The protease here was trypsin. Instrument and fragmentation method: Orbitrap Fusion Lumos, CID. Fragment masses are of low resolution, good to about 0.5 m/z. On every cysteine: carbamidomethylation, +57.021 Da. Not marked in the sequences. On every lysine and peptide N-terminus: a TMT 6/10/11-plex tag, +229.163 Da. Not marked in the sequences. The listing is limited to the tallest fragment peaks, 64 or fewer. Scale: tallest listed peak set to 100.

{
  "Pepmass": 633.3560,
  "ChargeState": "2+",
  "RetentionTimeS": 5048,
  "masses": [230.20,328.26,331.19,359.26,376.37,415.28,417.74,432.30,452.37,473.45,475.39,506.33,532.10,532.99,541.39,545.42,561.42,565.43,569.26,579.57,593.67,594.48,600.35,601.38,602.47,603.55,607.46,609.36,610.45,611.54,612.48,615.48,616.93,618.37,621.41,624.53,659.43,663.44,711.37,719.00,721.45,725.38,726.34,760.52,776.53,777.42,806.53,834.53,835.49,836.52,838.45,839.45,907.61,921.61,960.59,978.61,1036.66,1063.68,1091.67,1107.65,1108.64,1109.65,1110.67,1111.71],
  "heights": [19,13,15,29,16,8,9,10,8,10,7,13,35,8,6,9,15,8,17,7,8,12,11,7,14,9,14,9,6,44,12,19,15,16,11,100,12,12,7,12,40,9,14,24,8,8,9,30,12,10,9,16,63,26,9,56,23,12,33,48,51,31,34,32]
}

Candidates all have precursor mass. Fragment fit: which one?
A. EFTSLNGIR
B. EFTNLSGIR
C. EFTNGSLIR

B = EFTNLSGIR. Number of matched b and y ions: 10 for A, 13 for B and 10 for C.

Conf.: 0.99
Fragment ions: y4 = 432.30 | y5 = 545.42 | y6 = 659.43 | y7 = 760.52 | y8 = 907.61 | b1 = 359.26 | b2 = 506.33 | b3 = 607.46 | b4 = 721.45 | b5 = 834.53 | b6 = 921.61 | b7 = 978.61 | b8 = 1091.67 | y3-17 = 328.26 | y4-17 = 415.28 | b7-18 = 960.59 | a3 = 579.57 | a5 = 806.53 | a8 = 1063.68 | parent-18^2 = 624.53 | b5 M+1 = 835.49